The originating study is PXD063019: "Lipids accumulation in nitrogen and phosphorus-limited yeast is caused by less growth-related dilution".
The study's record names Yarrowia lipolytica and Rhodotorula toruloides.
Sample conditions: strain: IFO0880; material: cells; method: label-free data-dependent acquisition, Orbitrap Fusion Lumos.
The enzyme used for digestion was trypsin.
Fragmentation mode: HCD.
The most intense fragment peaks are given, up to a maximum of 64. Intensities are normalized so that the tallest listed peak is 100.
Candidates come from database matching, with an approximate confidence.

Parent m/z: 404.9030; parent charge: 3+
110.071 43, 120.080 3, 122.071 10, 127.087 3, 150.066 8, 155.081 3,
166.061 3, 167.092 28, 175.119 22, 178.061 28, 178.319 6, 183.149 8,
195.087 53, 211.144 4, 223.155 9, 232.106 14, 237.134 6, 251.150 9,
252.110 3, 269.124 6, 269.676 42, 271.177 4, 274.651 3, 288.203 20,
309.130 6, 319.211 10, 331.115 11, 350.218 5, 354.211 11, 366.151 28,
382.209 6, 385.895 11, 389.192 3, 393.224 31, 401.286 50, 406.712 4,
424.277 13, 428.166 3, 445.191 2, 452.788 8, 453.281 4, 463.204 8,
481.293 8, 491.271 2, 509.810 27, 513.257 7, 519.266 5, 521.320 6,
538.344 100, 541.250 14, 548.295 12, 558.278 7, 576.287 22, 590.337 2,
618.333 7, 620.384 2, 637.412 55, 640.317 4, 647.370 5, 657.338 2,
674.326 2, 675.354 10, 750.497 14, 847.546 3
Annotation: {"H immonium": 110.071, "int(GP-CO)": 127.087, "int(GP)": 155.081, "a2": 167.092, "y1": 175.119, "int(PI-CO)": 183.149, "b2": 195.087, "int(PI)": 211.144, "int(HI-CO)": 223.155, "b6²⁺": 232.106, "int(VH)": 237.134, "int(HI)": 251.150, "b3": 252.110, "int(GGGP)": 269.124, "y4²⁺": 269.676, "y2-NH3": 271.177, "y2": 288.203, "b4": 309.130, "y5²⁺": 319.211, "int(IVH)": 350.218, "b5": 366.151, "y11³⁺": 385.895, "y3": 401.286, "b9²⁺": 406.712, "y7²⁺": 424.277, "b6-H2O": 445.191, "y8²⁺": 452.788, "b6": 463.204, "y10²⁺": 509.810, "y4-NH3": 521.320, "y4": 538.344, "a7": 548.295, "b7-H2O": 558.278, "b7": 576.287, "y5-NH3": 620.384, "y5": 637.412, "b8": 675.354, "y6": 750.497, "y7": 847.546}
Best hit: GHGGGPIVHIIR
Certainty: 99%
Chemical formula: C54H89N19O13 | Mass error: -1.3 ppm | Explained intensity: 78% | Bond coverage: 11 of 11 | Measured neutral mass: 1211.687 Da | Termini: one end was not made by the enzyme | Order not shown by the fragments: none